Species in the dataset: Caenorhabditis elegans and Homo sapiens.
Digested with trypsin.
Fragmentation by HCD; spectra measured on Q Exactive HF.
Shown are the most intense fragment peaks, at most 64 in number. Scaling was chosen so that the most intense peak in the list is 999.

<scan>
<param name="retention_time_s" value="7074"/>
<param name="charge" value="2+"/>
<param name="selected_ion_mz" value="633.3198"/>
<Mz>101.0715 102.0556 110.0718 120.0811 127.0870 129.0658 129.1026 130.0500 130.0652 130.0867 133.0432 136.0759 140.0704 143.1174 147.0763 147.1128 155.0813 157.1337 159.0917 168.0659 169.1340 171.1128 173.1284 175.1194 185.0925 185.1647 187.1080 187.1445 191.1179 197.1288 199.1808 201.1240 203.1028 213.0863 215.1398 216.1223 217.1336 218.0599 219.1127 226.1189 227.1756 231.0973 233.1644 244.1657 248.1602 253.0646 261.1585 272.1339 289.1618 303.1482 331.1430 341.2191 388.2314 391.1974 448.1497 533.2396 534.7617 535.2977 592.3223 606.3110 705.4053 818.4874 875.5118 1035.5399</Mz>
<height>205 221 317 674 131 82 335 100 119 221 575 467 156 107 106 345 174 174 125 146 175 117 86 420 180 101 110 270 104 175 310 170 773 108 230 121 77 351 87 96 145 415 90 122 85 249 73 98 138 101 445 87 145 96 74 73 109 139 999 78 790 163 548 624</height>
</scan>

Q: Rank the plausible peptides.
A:
- TEC[+57.0215]GLLGFVNR [confident, 99%]

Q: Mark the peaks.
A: 175.1194 is y1; 289.1618 is y2; 388.2314 is y3; 535.2977 is y4; 592.3223 is y5; 705.4053 is y6; 818.4874 is y7; 875.5118 is y8; 1035.5399 is y9; 231.0973 is b2; 448.1497 is b4; 272.1339 is y2-17; 213.0863 is b2-18; 203.1028 is a2; 143.1174 is int GL-28; 171.1128 is int GL; 199.1808 is int LL-28; 218.0599 is int C[+57.0215]G; 227.1756 is int LL; 331.1430 is int C[+57.0215]GL; 341.2191 is int GLLG; 102.0556 is immonium E; 120.0811 is immonium F; 133.0432 is immonium C(cam)

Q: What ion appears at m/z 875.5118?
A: Peak at m/z 875.5118, assigned y8: the last 8 residues (GLLGFVNR), charge 1+.